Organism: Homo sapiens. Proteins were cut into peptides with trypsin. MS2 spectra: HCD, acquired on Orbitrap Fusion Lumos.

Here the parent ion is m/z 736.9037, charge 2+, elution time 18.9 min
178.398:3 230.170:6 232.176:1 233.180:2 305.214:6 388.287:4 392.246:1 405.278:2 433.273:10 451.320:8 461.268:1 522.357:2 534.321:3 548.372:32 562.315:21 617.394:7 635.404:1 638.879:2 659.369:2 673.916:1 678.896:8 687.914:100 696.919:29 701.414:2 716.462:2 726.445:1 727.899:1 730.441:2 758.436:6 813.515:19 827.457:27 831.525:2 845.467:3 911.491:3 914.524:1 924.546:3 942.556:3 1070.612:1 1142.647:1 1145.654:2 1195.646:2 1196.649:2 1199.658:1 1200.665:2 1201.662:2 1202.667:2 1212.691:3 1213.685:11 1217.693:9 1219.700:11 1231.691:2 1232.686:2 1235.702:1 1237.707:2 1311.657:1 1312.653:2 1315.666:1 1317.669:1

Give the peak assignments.
| m/z | ion |
|---|---|
| 451.320 | y1 |
| 548.372 | y2 |
| 911.491 | y5 |
| 433.273 | b1 |
| 562.315 | b2 |
| 659.369 | b3 |
| 758.436 | b4 |
| 617.394 | y3-H3PO4 |
| 716.462 | y4-H3PO4 |
| 813.515 | y5-H3PO4 |
| 942.556 | y6-H3PO4 |
| 827.457 | b5-H3PO4 |
| 405.278 | a1 |
| 534.321 | a2 |
| 730.441 | a4 |
| 687.914 | parent-H3PO4 2+ |
| 727.899 | parent-H2O 2+ |
| 305.214 | whole tag |

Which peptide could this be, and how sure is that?
[TMTpro]-QEPVS[Phospho]PK[TMTpro]
Conf.: 99%

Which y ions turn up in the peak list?
y1, y2 and y5.

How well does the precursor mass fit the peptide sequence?
The m/z should be 736.9039 in theory, so the error is -0.3 ppm.

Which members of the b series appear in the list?
b1, b2, b3 and b4.

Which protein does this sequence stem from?
Nuclear receptor coactivator 2 (NCOA2, Q15596), residues 732 to 738.